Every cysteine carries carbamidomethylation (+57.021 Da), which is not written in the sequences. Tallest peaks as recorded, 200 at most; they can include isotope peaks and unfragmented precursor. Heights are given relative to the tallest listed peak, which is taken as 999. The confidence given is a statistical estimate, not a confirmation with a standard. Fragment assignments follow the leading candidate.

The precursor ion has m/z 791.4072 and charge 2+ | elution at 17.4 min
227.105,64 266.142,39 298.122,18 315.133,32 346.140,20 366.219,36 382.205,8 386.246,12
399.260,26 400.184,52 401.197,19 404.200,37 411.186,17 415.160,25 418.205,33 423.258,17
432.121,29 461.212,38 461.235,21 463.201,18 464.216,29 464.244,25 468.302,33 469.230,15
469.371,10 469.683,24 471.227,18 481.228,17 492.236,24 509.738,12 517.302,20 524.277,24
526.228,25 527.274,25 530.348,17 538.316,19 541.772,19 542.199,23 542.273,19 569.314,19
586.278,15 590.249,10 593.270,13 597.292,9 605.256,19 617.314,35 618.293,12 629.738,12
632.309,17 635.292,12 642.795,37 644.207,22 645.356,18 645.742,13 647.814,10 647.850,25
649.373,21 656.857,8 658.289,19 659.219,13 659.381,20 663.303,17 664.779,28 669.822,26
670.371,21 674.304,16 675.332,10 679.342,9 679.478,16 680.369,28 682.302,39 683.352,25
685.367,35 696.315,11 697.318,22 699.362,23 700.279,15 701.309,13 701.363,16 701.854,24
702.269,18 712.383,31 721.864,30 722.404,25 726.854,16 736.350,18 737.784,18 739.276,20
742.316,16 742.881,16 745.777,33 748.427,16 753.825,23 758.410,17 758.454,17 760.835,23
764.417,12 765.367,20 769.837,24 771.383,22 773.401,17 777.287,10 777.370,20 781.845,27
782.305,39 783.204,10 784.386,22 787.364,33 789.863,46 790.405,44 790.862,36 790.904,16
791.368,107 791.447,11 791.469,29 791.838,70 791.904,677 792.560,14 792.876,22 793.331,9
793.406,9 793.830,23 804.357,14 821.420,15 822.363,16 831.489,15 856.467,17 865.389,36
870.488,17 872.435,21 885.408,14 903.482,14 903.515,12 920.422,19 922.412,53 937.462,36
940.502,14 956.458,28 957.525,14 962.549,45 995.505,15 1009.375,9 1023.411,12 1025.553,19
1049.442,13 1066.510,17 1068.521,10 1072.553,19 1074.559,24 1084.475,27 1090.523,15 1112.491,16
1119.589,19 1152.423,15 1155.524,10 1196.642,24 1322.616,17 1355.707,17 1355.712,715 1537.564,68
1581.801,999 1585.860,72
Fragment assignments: 517.302: y5; 645.356: y6; 758.454: y7; 957.525: y9; 1072.553: y10; 1355.712: y13; 742.881: y14^2+; 227.105: b2; 411.186: b4; 696.315: b7; 937.462: b9; 940.502: y9-NH3; 492.236: b5-H2O; 920.422: b9-NH3; 1581.801: p; 315.133: int(DAQ)
Plausible peptides:
1. PEPSVDAQIQDALAK, outside chance, 25%
2. other, favoured, 75%
Neutral mass: 1580.800 Da

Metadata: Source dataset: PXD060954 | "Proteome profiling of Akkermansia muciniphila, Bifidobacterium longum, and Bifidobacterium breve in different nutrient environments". The sample comes from Akkermansia muciniphila ATCC BAA-835. Conditions of this sample: strain: ATCC BAA-835; treatment: monoculture; medium: BHI base medium; material: cell pellet; time: 24 h. Cleavage enzyme: trypsin. Analysis was carried out on timsTOF Pro.